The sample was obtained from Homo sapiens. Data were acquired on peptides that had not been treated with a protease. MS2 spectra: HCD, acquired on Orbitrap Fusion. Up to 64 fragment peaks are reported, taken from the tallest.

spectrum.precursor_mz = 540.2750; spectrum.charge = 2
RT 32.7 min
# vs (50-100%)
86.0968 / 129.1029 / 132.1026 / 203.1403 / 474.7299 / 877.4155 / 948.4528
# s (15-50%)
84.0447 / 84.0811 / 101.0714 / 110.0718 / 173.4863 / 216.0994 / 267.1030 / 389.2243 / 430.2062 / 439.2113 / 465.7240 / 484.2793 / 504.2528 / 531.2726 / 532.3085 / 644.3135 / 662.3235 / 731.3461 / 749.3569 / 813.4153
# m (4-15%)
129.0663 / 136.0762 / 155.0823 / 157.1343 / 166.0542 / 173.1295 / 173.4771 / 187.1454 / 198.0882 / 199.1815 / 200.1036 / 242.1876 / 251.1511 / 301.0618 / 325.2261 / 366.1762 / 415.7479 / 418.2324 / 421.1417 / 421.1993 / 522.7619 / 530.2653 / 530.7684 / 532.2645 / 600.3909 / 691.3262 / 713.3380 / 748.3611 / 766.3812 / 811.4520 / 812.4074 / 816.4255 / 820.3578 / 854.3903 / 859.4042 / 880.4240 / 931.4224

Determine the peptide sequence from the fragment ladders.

The 2+ precursor at m/z 540.2750 corresponds to a neutral mass of 1078.535 Da.

y ladder, starting at 19.018 for water plus a proton, read from the C-terminus:
y1 132.1026: +113.0848 = L/I
y2 203.1403: +71.0377 = A
y4 418.2324: +215.0921 = possibly N + T, or Q + S (order not shown)
y 691.3262: +273.0938 = possibly S + W (order not shown)
Gap from the last y ion to MH+: 388.22 = an unread stretch

In the b series, reading runs from the N-terminus and begins at a proton (1.007):
b2 242.1876: +241.1803 = possibly K + L/I (order not shown)
b3 389.2243: +147.0367 = M(+15.99)
b4 504.2528: +115.0285 = D
b6 662.3235: +158.0707 = possibly A + S, or G + T (order not shown)
b7 749.3569: +87.0334 = S
b8 877.4155: +128.0586 = Q
b9 948.4528: +71.0373 = A
Step from the final b ion to the whole peptide (MH+ - H2O): 113.08 = L/I

These steps get as far as {241.1803}M[Oxidation]D{158.0707}SQAL, leaving the gaps open. Any L could be I.

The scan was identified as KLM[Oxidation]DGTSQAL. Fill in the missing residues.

241.1803: KL, 241.179 by calculation
158.0707: GT, 158.069 by calculation
The whole peptide comes to 1078.533 Da, against 1078.535 measured.

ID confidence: very strong
Peak labels: 132.10 -> y1 +L, 203.14 -> y2 +A, 418.23 -> y4 +SQ, 691.33 -> y7 +DGT, 242.19 -> b2 +KL, 389.22 -> b3 +M[Oxidation], 504.25 -> b4 +D, 662.32 -> b6 +GT, 749.36 -> b7 +S, 877.42 -> b8 +Q, 439.21 -> b8(2+), 948.45 -> b9 +A, 474.73 -> b9(2+), 820.36 -> y8-H2O, 325.23 -> b3-CH4SO, 644.31 -> b6-H2O, 731.35 -> b7-H2O, 366.18 -> b7-H2O(2+), 813.42 -> b8-CH4SO, 859.40 -> b8-H2O, 430.21 -> b8-H2O(2+), 931.42 -> b9-NH3, 465.72 -> b9-H2O(2+), 531.27 -> p-H2O(2+), 198.09 -> SQ-H2O internal, 200.10 -> QA internal, 216.10 -> SQ internal, 421.14 -> M[Oxidation]DGT internal, 84.04 -> Q-NH3 immonium, 84.08 -> K-NH3 immonium, 86.10 -> L/I immonium, 101.07 -> Q immonium